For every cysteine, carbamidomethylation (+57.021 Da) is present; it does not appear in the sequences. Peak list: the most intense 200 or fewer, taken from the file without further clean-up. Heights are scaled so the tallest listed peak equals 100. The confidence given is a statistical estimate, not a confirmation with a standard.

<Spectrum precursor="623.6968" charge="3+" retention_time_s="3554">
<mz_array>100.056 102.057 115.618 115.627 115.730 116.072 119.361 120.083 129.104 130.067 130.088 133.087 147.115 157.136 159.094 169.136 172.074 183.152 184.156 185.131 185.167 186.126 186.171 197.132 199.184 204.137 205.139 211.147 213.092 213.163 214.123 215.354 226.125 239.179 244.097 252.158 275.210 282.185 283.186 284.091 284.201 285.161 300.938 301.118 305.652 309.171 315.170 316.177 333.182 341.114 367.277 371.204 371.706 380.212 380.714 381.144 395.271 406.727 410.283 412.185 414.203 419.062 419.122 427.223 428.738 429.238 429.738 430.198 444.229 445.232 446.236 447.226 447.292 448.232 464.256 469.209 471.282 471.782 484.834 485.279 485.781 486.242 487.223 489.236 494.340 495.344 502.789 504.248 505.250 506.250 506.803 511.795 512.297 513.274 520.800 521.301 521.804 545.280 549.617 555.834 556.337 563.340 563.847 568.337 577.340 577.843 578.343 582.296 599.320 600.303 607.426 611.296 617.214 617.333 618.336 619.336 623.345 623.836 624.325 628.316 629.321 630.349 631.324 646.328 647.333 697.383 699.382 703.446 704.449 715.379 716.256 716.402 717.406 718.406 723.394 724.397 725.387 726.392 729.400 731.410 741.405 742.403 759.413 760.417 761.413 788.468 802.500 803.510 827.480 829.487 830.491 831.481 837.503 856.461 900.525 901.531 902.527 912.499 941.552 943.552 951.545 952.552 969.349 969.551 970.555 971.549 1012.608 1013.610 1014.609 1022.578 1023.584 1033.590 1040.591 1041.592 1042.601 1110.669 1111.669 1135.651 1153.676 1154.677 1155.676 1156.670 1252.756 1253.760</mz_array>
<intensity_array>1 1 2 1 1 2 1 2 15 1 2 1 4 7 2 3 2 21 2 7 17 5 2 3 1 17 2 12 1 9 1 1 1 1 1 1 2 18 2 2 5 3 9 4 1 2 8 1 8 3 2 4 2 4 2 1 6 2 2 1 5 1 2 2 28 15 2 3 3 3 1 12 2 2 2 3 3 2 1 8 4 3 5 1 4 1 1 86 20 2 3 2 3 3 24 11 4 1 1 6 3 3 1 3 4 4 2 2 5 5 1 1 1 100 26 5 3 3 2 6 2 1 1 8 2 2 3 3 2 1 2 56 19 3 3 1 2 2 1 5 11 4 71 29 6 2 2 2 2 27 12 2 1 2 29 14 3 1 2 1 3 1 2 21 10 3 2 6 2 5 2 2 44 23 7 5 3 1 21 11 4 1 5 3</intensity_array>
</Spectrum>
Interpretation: KWETTLPIALVIGNEGK
Conf.: 99%
PTMs: none
Molecular formula: C86H141N21O25
Share of listed intensity explained: 88%
Precursor neutral mass: 1868.069 Da
Annotated peaks:
102.057 → imm E
129.104 → y_1-H2O
130.088 → y_1-NH3
147.115 → y_1
157.136 → internal IA-CO
159.094 → imm W
172.074 → internal GN
183.152 → internal LP-CO
184.156 → internal LP-CO isotope
185.131 → internal IA
185.167 → internal LV-CO
186.126 → y_2-H2O
186.171 → internal LV-CO isotope
204.137 → y_2
205.139 → y_2 isotope
211.147 → internal LP
213.163 → internal LV
244.097 → internal NE
282.185 → internal PIA
283.186 → internal PIA isotope
284.201 → internal ALV
285.161 → internal IGN
301.118 → internal GNE
309.171 → y_6++
315.170 → y_3-H2O
333.182 → y_3
371.204 → b_6-H2O++
371.706 → b_6-H2O++ isotope
380.212 → b_6++
380.714 → b_6++ isotope
395.271 → internal LPIA
414.203 → internal IGNE
428.738 → b_7++
429.238 → b_7++ isotope
429.738 → b_7++ 2nd isotope
430.198 → y_4-NH3
444.229 → b_3
445.232 → internal ETTL
446.236 → internal ETTL isotope
447.226 → y_4
448.232 → y_4 isotope
485.279 → b_8++
485.781 → b_8++ isotope
487.223 → y_5-NH3
494.340 → internal PIALV
495.344 → internal PIALV isotope
504.248 → y_5
505.250 → y_5 isotope
506.250 → y_5 2nd isotope
511.795 → b_9-H2O++
520.800 → b_9++
521.301 → b_9++ isotope
521.804 → b_9++ 2nd isotope
545.280 → b_4
555.834 → y_11++
556.337 → y_11++ isotope
568.337 → b_10-H2O++
577.340 → b_10++
577.843 → b_10++ isotope
578.343 → b_10++ 2nd isotope
599.320 → y_6-H2O
600.303 → y_6-NH3
607.426 → internal PIALVI
617.333 → y_6
618.336 → a_5
619.336 → a_5 isotope
628.316 → b_5-H2O
629.321 → b_5-H2O isotope
646.328 → b_5
647.333 → b_5 isotope
699.382 → y_7-NH3
716.402 → y_7
717.406 → y_7 isotope
718.406 → y_7 2nd isotope
741.405 → b_6-H2O
742.403 → b_6-H2O isotope
759.413 → b_6
760.417 → b_6 isotope
761.413 → b_6 2nd isotope
829.487 → y_8
830.491 → y_8 isotope
856.461 → b_7
900.525 → y_9
901.531 → y_9 isotope
902.527 → y_9 2nd isotope
941.552 → a_8
951.545 → b_8-H2O
952.552 → b_8-H2O isotope
969.551 → b_8
970.555 → b_8 isotope
1013.610 → y_10
1014.609 → y_10 isotope
1022.578 → b_9-H2O
1023.584 → b_9-H2O isotope
1040.591 → b_9
1041.592 → b_9 isotope
1042.601 → b_9 2nd isotope
1110.669 → y_11
1111.669 → y_11 isotope
1153.676 → b_10
1154.677 → b_10 isotope
1155.676 → b_10 2nd isotope
1156.670 → b_10 3rd isotope
1252.756 → b_11
1253.760 → b_11 isotope

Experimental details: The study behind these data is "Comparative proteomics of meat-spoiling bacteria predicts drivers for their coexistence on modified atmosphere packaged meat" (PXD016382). Recorded for this sample: material: bacterial cells; medium: meat simulation medium; time: exponential growth phase. The protein sample was treated with trypsin for digestion. Note that the data were acquired on Q Exactive HF-X with HCD fragmentation.